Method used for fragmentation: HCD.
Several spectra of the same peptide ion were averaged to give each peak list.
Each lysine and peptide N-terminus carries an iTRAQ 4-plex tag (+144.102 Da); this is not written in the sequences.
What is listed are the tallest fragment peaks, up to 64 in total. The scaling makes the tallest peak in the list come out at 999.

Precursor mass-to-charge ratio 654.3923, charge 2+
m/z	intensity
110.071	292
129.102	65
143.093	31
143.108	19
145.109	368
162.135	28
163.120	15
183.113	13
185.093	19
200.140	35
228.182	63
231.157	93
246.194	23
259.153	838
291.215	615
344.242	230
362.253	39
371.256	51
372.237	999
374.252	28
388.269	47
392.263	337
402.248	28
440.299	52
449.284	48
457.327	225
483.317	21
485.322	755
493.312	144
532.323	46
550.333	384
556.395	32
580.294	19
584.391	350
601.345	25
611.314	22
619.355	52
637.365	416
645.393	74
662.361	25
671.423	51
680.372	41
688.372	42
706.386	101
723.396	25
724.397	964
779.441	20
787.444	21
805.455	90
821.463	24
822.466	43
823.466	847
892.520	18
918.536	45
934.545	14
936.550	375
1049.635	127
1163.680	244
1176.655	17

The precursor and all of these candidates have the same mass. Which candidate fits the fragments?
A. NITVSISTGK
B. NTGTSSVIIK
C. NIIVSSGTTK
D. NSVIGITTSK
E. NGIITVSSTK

Choice C, NIIVSSGTTK. The number of matched b and y ions is 6 for A, 3 for B, 14 for C, 3 for D and 4 for E.

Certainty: 0.99
Assignments:
- 372.237: b2
- 724.397: y6
- 823.466: y7
- 259.153: b1
- 485.322: b3
- 291.215: y1
- 637.365: y5
- 550.333: y4
- 936.550: y8
- 145.109: cleaved tag
- 584.391: b4
- 392.263: y2
- 344.242: a2
- 457.327: a3
- 493.312: y3
- 1049.635: y9
- 706.386: y6-18
- 231.157: a1
- 805.455: y7-18
- 645.393: parent-18^2
- 619.355: y5-18
- 671.423: b5
- 532.323: y4-18
- 918.536: y8-18
- 556.395: a4
- 374.252: y2-18